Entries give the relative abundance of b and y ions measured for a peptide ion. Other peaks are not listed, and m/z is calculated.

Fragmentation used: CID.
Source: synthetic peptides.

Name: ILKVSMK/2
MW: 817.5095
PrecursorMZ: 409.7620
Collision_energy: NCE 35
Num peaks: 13
147.113 50 y1
227.175 170 b2
278.153 20 y2
296.678 80 y5 2+
353.220 120 y6 2+
355.270 20 b3
365.185 70 y3
454.339 40 b4
464.254 210 y4
541.371 20 b5
592.349 999 y5
672.411 90 b6
705.433 210 y6

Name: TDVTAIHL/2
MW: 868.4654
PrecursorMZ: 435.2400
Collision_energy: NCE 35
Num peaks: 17
217.082 519 b2
227.145 20 y4 2+
269.161 140 y2
277.668 20 y5 2+
316.150 340 b3
327.203 70 y6 2+
369.693 80 b7 2+
382.245 200 y3
384.716 60 y7 2+
417.198 749 b4
453.282 320 y4
488.235 70 b5
554.330 799 y5
601.319 80 b6
653.398 999 y6
738.378 20 b7
768.425 30 y7

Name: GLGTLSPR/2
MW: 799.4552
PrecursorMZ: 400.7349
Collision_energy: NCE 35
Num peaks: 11
171.113 280 b2
228.134 60 b3
272.172 140 y2
315.682 100 y6 2+
329.182 380 b4
359.204 709 y3
442.266 430 b5
472.288 579 y4
529.298 70 b6
573.336 130 y5
630.357 999 y6

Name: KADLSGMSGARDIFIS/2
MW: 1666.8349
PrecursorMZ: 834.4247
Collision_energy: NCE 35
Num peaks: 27
315.166 30 b3
428.250 20 b4
515.282 20 b5
572.304 20 b6
577.287 10 y11 2+
595.285 140 b12 2+
651.827 150 b13 2+
703.344 60 b7
725.361 490 b14 2+
750.414 30 y6
770.377 20 y15 2+
781.903 999 b15 2+
790.376 50 b8
821.452 20 y7
878.473 70 y8
918.435 20 b10
965.505 100 y9
1074.536 20 b11
1096.546 30 y10
1153.567 110 y11
1189.563 70 b12
1240.599 130 y12
1302.647 40 b13
1353.683 90 y13
1449.715 30 b14
1468.710 50 y14
1539.747 40 y15

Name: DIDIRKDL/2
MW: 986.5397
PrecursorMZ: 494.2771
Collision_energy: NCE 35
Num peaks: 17
229.118 180 b2
247.129 50 y2
266.166 20 y4 2+
322.708 310 y5 2+
344.145 140 b3
371.216 160 b6 2+
375.224 40 y3
380.222 659 y6 2+
428.730 919 b7 2+
436.764 999 y7 2+
457.229 60 b4
531.325 180 y4
613.330 60 b5
644.409 330 y5
741.425 190 b6
759.436 759 y6
856.452 50 b7

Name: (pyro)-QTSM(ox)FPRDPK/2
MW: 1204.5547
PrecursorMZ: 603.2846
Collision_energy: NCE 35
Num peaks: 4
244.166 350 y2
594.223 40 b5
612.346 10 y5
962.404 999 b8